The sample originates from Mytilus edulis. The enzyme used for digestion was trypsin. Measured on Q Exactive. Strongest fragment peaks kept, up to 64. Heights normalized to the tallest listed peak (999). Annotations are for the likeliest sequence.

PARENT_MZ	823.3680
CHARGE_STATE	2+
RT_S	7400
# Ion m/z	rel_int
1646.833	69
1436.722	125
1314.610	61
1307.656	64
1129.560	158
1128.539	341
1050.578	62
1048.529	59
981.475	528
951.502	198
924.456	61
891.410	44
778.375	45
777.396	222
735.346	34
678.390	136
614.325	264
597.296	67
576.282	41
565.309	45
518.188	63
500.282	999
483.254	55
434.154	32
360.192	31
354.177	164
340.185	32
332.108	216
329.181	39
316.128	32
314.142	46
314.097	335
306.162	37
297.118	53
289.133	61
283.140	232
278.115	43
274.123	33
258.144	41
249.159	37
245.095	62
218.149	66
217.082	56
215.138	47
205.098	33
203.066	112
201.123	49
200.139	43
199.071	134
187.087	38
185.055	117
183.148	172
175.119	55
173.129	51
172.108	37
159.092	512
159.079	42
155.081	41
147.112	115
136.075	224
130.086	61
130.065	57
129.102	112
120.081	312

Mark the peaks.
147.112 -> y1; 218.149 -> y2; 500.282 -> y5; 614.325 -> y6; 777.396 -> y7; 924.456 -> y8; 981.475 -> y9; 1128.539 -> y10; 1314.610 -> y11; 203.066 -> b2; 332.108 -> b3; 518.188 -> b4; 129.102 -> y1-H2O; 130.086 -> y1-NH3; 200.139 -> y2-H2O; 201.123 -> y2-NH3; 329.181 -> y3-NH3; 483.254 -> y5-NH3; 597.296 -> y6-NH3; 185.055 -> b2-H2O; 314.097 -> b3-H2O; 155.081 -> internal-PG; 199.071 -> internal-SE-H2O; 205.098 -> internal-FG; 217.082 -> internal-SE; 278.115 -> internal-YN; 283.140 -> internal-PGQ; 316.128 -> internal-EW; 354.177 -> internal-PGQA; 120.081 -> imm F; 136.075 -> imm Y; 159.092 -> imm W

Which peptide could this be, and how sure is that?
  DSEWFGFYNPGQAK [0.99]